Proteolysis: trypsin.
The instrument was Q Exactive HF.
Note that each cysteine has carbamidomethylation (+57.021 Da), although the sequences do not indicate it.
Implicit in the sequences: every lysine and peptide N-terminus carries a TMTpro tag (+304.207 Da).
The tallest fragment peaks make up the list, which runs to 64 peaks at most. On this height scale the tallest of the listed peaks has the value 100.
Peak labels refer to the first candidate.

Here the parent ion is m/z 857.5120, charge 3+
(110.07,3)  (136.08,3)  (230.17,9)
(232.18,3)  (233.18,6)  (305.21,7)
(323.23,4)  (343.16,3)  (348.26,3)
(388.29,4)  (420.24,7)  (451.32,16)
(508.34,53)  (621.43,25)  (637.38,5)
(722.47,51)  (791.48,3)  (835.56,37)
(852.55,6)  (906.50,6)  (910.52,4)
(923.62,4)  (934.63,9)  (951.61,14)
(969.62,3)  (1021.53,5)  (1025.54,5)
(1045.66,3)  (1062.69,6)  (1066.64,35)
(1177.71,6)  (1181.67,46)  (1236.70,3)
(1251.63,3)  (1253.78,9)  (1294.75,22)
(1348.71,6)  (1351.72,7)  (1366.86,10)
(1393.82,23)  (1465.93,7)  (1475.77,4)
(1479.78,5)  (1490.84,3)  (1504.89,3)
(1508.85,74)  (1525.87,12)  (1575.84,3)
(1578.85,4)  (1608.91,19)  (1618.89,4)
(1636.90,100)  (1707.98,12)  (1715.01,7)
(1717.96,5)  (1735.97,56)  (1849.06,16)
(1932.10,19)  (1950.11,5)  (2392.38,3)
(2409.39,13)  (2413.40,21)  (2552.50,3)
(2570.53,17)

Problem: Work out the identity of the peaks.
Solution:
m/z 451.32: y1 +K
m/z 508.34: y2 +G
m/z 621.43: y3 +I
m/z 722.47: y4 +T
m/z 835.56: y5 +I
m/z 934.63: y6 +V
m/z 1062.69: y7 +Q
m/z 1177.71: y8 +D
m/z 1504.89: y11 +DIV
m/z 420.24: b1 +D
m/z 852.55: b2 +K
m/z 951.61: b3 +V
m/z 1066.64: b4 +N(deam)
m/z 1181.67: b5 +D
m/z 1294.75: b6 +I
m/z 1393.82: b7 +V
m/z 1508.85: b8 +D
m/z 1636.90: b9 +Q
m/z 1735.97: b10 +V
m/z 1849.06: b11 +I
m/z 1950.11: b12 +T
m/z 1045.66: y7-NH3
m/z 1490.84: b8-H2O
m/z 1618.89: b9-H2O
m/z 1717.96: b10-H2O
m/z 1932.10: b12-H2O
m/z 923.62: a3
m/z 1608.91: a9
m/z 1707.98: a10
m/z 2570.53: precursor
m/z 343.16: int(VDQ)
m/z 305.21: cleaved tag

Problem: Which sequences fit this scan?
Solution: DKVN(deam)DIVDQVITIGK - 99%

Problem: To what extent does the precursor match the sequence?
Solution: Compared with the calculated m/z (857.5122), the error amounts to -0.3 ppm.

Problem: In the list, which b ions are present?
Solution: b1, b2, b3, b4, b5, b6, b7, b8, b9, b10, b11 and b12.

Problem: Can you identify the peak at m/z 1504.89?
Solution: The peak at m/z 1504.89 is the ion y11, which here means the last 11 residues (DIVDQVITIGK), charge 1+.